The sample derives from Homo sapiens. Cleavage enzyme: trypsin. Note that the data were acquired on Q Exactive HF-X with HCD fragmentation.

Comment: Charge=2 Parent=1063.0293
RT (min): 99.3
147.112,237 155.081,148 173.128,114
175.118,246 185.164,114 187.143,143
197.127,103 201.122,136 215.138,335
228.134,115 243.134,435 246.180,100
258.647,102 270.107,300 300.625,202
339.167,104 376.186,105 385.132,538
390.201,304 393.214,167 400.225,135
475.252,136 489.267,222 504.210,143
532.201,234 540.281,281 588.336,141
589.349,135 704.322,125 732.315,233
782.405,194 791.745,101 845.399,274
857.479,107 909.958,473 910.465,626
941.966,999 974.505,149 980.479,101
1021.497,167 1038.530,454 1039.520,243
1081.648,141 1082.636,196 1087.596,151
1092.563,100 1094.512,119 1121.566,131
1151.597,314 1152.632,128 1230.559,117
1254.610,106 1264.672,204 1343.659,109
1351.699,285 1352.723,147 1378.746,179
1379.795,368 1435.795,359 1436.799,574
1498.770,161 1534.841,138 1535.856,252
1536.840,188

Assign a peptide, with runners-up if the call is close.
LEPGDDFSLIQQEIFM(+15.99)VK (prob. 99%)

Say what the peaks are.
147.112 y1
215.138 a2
243.134 b2
246.180 y2
270.107 int. PGD
376.186 y3-NH3
385.132 int. PGDD
390.201 int. EIF
393.214 y3
532.201 int. PGDDF
540.281 y4
782.405 y6
909.958 y16-CH4SO++
910.465 y7
941.966 y16++
1021.497 y8-NH3
1038.530 y8
1151.597 y9
1264.672 y10
1343.659 b12
1351.699 y11
1498.770 y12

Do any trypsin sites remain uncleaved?
No missed sites.

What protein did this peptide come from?
Mitogen-activated protein kinase kinase kinase kinase 5 (MAP4K5, Q9Y4K4), residues 53 to 70.

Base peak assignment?
Assignment for m/z 941.966: y16++, i.e. the last 16 residues (PGDDFSLIQQEIFMVK), charge 2+.

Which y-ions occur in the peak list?
y1, y2, y3, y4, y6, y7, y8, y9, y10, y11, y12 and y16.